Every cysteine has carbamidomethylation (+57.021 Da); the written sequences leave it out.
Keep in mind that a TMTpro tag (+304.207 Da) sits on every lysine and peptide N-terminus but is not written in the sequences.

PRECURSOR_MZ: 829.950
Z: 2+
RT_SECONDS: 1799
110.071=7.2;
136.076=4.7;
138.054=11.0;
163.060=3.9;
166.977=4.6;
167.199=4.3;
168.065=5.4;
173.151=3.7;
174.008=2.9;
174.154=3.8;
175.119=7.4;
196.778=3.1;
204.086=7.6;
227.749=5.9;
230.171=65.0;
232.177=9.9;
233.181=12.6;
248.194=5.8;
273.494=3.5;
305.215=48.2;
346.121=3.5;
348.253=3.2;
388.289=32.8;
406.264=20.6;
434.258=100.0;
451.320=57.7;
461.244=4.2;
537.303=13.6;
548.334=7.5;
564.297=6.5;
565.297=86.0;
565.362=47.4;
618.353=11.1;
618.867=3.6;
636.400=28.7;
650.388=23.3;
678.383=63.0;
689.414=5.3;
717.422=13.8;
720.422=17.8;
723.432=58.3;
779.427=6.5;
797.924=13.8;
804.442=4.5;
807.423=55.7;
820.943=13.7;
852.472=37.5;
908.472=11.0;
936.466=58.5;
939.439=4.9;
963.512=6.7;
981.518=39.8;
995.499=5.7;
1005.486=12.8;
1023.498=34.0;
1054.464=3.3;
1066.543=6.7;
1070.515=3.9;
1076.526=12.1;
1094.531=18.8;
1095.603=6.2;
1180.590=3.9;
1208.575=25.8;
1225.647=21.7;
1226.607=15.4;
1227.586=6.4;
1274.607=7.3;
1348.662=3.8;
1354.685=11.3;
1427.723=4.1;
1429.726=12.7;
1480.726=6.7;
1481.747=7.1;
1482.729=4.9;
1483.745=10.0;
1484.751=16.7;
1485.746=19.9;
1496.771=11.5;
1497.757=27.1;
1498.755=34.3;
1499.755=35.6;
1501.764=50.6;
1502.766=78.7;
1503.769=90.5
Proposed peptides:
1. EMIEESANK	99%
Mods: only the fixed ones
Molecular formula: C58[13C]14H121N13[15N]4O24S
Calculated monoisotopic mass: 1657.8842 Da
Explained intensity: 55%
Bond coverage: 8 of 8
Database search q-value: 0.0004
Neutral mass: 1657.885 Da
Stretches of unproven order: none
Annotation:
| m/z | ion |
|---|---|
| 434.258 | b1 |
| 565.297 | b2 |
| 678.383 | b3 |
| 936.466 | b5 |
| 723.432 | y4 |
| 451.320 | y1 |
| 807.423 | b4 |
| 305.215 | whole tag |
| 565.362 | y2 |
| 981.518 | y6 |
| 852.472 | y5 |
| 1023.498 | b6 |
| 636.400 | y3 |
| 1208.575 | b8 |
| 650.388 | a3 |
| 1225.647 | y8 |
| 406.264 | a1 |
| 1094.531 | b7 |
| 820.943 | prec-H2O 2+ |
| 537.303 | a2 |
| 1005.486 | b6-H2O |
| 1076.526 | b7-H2O |
| 908.472 | a5 |
| 548.334 | y2-NH3 |
| 963.512 | y6-H2O |
| 1066.543 | a7 |
| 779.427 | a4 |
| 995.499 | a6 |
| 1180.590 | a8 |
| 346.121 | internal EES |

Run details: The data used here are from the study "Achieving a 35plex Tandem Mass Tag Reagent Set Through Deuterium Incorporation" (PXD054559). The sample was taken from Homo sapiens. Recorded for this sample: material: cells. Digestion protease: trypsin. Fragmented by HCD.